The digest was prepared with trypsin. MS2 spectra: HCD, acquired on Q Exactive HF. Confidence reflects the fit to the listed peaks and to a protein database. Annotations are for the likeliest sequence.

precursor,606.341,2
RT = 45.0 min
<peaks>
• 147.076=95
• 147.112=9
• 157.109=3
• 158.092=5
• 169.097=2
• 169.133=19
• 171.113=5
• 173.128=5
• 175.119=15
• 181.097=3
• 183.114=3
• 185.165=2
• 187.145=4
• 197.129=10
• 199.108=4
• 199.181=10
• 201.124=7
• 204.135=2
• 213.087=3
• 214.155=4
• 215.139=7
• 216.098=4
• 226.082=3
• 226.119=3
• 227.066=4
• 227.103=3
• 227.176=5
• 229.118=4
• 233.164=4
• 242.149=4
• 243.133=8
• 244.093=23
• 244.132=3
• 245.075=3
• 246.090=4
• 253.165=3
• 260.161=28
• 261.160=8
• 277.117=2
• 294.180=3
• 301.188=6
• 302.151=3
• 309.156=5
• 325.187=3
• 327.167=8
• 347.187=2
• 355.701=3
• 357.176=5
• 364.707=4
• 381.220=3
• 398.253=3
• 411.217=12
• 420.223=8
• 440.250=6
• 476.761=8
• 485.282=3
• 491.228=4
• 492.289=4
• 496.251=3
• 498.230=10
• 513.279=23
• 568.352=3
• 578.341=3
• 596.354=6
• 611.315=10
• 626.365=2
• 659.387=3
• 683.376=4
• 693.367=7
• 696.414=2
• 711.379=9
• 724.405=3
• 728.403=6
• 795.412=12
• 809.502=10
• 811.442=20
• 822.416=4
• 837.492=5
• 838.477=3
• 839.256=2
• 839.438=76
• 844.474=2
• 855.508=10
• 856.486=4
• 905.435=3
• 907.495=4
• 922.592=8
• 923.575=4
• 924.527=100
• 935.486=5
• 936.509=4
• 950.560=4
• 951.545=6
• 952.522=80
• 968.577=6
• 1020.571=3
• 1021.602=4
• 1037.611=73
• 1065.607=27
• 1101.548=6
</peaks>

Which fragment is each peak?
147.076 is y1, 260.161 is y2, 855.508 is y7, 244.093 is b2, 357.176 is b3, 513.279 is b4, 711.379 is b6, 839.438 is b7, 420.223 is b7 2+, 952.522 is b8, 476.761 is b8 2+, 1065.607 is b9, 242.149 is y2-H2O, 243.133 is y2-NH3, 837.492 is y7-H2O, 838.477 is y7-NH3, 226.082 is b2-H2O, 227.066 is b2-NH3, 496.251 is b4-NH3, 693.367 is b6-H2O, 347.187 is b6-H2O 2+, 822.416 is b7-NH3, 411.217 is b7-H2O 2+, 216.098 is a2, 485.282 is a4, 811.442 is a7, 924.527 is a8, 1037.611 is a9, 171.113 is int. PT-CO, 181.097 is int. PT-H2O, 199.108 is int. PT, 199.181 is int. LL-CO, 227.176 is int. LL, 309.156 is int. PTQ-H2O, 327.167 is int. PTQ, 398.253 is int. QLR, 440.250 is int. PTQL

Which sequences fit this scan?
DQLRPTQLLQ
Confidence in the match: 0.99

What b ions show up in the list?
b2, b3, b4, b6, b7, b8 and b9.